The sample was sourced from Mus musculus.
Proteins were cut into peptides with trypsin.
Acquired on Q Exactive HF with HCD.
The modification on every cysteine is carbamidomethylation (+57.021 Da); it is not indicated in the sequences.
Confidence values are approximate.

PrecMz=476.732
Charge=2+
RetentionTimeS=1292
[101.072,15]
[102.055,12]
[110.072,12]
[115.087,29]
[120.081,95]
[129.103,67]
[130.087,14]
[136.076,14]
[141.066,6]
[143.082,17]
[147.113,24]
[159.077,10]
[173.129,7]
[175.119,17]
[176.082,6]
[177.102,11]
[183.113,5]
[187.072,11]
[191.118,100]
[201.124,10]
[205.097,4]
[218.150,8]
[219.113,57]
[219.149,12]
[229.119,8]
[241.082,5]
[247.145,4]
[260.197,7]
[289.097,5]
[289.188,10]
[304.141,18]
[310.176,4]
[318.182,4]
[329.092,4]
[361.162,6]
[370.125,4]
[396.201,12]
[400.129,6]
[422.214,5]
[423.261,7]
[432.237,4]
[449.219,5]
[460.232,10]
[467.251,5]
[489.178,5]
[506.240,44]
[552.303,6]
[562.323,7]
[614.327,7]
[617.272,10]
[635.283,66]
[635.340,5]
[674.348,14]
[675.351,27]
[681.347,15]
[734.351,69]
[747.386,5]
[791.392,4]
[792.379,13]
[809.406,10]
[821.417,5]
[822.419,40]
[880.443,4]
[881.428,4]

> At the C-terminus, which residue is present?
K (lysine).

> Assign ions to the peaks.
| m/z | ion |
|---|---|
| 147.113 | y(1) +K |
| 218.150 | y(2) +A |
| 289.188 | y(3) +A |
| 449.219 | y(4) +C |
| 506.240 | y(5) +G |
| 635.283 | y(6) +E |
| 734.351 | y(7) +V |
| 881.428 | y(8) +F |
| 219.113 | b(2) +AF |
| 318.182 | b(3) +V |
| 129.103 | y(1)-H2O |
| 130.087 | y(1)-NH3 |
| 201.124 | y(2)-NH3 |
| 617.272 | y(6)-H2O |
| 191.118 | a(2) |
| 115.087 | internal AA-CO |
| 143.082 | internal AA |
| 159.077 | internal EG-CO |
| 187.072 | internal EG |
| 219.149 | internal FV-CO |
| 229.119 | internal VE |
| 247.145 | internal FV |
| 289.097 | internal GCA |
| 102.055 | imm E |
| 120.081 | imm F |

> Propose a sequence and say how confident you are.
AFVEGCAAK [0.99]

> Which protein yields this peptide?
Neutrophil cytosol factor 2 (Ncf2, O70145), residues 508 to 516.